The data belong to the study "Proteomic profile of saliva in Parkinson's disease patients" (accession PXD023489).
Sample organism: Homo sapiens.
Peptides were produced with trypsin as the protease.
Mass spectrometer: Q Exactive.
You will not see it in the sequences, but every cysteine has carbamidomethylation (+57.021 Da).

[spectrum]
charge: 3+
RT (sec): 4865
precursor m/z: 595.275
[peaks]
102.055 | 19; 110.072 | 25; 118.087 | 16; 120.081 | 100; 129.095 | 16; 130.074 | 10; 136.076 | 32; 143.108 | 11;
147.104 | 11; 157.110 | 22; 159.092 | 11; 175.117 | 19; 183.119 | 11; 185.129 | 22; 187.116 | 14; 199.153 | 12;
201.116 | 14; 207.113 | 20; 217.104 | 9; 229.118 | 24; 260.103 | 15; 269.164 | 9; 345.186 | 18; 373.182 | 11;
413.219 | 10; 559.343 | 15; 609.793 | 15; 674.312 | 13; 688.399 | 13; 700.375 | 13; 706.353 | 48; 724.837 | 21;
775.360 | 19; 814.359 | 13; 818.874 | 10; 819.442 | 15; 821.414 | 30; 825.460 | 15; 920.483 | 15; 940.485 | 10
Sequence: FSTTEDYDHEITGLR
Certainty: very high
Mods: none
Molecular formula: C77H114N20O29
Share of listed intensity explained: 47%
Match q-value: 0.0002
Protein: Pancreatic adenocarcinoma up-regulated factor (ZG16B, Q96DA0)
Location: 28-42
Taxon: Homo sapiens
Residues the ladder does not order: D6-Y7, E10-L14
Fragment ions:
120.081 → immonium F
136.076 → immonium Y
110.072 → immonium H
157.110 → y1-H2O
724.837 → y12++
207.113 → a2
102.055 → immonium E
775.360 → y13++
175.117 → y1
825.460 → y7
609.793 → y10++
674.312 → y11++
688.399 → y6
818.874 → y14++
940.485 → y8